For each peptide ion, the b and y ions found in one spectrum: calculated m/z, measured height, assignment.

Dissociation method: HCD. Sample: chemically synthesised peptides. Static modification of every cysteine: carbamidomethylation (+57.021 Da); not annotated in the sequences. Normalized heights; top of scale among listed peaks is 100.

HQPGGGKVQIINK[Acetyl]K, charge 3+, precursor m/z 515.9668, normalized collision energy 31
147.11,3 [y_1]
266.12,41 [b_2]
317.22,7 [y_2]
331.67,1 [b_7^2]
381.21,1 [b_8^2]
431.26,12 [y_3]
534.24,3 [b_6]
544.35,13 [y_4]
563.85,3 [y_10^2]
592.36,8 [y_11^2]
640.89,100 [y_12^2]
657.43,12 [y_5]
662.34,2 [b_7]
785.49,10 [y_6]
884.56,7 [y_7]
1183.72,2 [y_11]

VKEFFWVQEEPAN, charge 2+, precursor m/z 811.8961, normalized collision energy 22
133.06,19 [y_1]
204.10,4 [y_2]
228.17,2 [b_2]
301.15,100 [y_3]
357.21,1 [b_3]
430.19,7 [y_4]
504.28,8 [b_4]
559.24,5 [y_5]
651.35,15 [b_5]
661.82,4 [b_10^2]
687.29,21 [y_6]
710.35,8 [b_11^2]
745.87,33 [b_12^2]
786.36,12 [y_7]
837.43,18 [b_6]
936.50,29 [b_7]
972.44,12 [y_8]
1064.56,8 [b_8]
1119.51,2 [y_9]
1193.60,9 [b_9]
1322.64,52 [b_10]
1395.62,2 [y_11]
1490.73,5 [b_12]

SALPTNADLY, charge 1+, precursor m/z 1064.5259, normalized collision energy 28
159.08,1 [b_2]
272.16,5 [b_3]
369.21,2 [b_4]
470.26,2 [b_5]
584.30,16 [b_6]
595.27,16 [y_5]
655.34,17 [b_7]
696.32,1 [y_6]
770.37,15 [b_8]
793.37,100 [y_7]
883.45,11 [b_9]
906.46,20 [y_8]

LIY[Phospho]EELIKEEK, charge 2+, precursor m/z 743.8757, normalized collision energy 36
147.11,28 [y_1]
227.18,47 [b_2]
276.16,29 [y_2]
405.20,34 [y_3]
470.21,45 [b_3]
533.29,100 [y_4]
599.25,19 [b_4]
630.79,21 [y_9^2]
646.38,42 [y_5]
687.33,20 [y_10^2]
728.29,52 [b_5]
759.46,33 [y_6]
841.37,17 [b_6]
888.50,25 [y_7]
1017.55,27 [y_8]
1211.60,2 [b_9]
1260.58,64 [y_9]
1340.64,1 [b_10]
1373.66,6 [y_10]